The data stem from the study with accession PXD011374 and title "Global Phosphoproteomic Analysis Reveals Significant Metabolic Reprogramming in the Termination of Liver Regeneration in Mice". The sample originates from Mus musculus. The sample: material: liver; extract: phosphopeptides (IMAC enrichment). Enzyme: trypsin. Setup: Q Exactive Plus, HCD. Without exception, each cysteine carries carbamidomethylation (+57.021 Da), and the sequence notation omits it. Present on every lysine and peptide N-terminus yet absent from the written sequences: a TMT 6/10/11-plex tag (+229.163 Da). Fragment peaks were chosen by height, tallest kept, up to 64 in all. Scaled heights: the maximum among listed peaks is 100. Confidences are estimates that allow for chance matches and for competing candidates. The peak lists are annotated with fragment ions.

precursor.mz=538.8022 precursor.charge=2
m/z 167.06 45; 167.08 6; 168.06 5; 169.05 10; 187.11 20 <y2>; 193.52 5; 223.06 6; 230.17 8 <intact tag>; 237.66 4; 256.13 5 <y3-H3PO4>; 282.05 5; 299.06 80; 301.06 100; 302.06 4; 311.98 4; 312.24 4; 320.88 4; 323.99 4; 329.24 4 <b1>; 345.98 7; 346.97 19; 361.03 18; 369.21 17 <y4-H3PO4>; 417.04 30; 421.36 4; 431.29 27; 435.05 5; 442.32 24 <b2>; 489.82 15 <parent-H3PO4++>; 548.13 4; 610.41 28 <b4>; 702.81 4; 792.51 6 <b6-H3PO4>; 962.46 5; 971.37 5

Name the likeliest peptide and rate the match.
VLPALS(ph)PA
Est. probability: 99%

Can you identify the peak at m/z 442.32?
m/z 442.32 = b2; the first 2 residues (VL), charge 1+.

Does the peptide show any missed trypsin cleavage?
Missed cleavages: none.